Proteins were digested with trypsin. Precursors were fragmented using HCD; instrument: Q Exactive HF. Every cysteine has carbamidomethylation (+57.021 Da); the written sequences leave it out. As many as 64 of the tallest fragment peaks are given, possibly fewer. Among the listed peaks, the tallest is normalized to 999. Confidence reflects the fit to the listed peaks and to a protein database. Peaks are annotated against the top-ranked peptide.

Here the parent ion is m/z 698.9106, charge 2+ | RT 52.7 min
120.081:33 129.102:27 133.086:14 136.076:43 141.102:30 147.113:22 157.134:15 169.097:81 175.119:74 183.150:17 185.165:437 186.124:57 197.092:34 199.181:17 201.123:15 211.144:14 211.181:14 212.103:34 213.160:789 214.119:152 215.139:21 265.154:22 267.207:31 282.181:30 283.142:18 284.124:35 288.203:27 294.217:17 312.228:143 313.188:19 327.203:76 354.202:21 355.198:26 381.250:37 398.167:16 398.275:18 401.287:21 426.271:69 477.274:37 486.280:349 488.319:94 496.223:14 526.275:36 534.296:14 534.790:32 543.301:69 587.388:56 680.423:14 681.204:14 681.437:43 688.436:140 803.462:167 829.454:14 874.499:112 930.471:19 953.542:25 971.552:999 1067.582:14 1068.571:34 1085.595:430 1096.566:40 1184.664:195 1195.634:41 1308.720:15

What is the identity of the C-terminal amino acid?
The residue is arginine (R).

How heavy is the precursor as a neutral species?
Taking the proton mass 1.00728 off the m/z and then multiplying by 2 gives 1395.807 Da.

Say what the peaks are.
* 141.102 = int PA-CO
* 169.097 = int PA
* 175.119 = y1
* 185.165 = a2
* 186.124 = int VN-CO
* 201.123 = int TV
* 212.103 = int NP
* 213.160 = b2
* 214.119 = int VN
* 283.142 = int NPA
* 284.124 = int PAD
* 288.203 = y2
* 294.217 = b3-H2O
* 312.228 = b3
* 327.203 = int LVN
* 398.167 = int NPAD
* 398.275 = a4
* 401.287 = y3
* 426.271 = b4
* 477.274 = y9-H2O++
* 486.280 = y9++
* 488.319 = y4
* 534.296 = y10-H2O++
* 534.790 = y10-NH3++
* 543.301 = y10++
* 587.388 = y5
* 688.436 = y6
* 803.462 = y7
* 874.499 = y8
* 953.542 = y9-H2O
* 971.552 = y9
* 1067.582 = y10-H2O
* 1068.571 = y10-NH3
* 1085.595 = y10
* 1184.664 = y11

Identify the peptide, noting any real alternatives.
  VLVNPADTVSLLR (99%)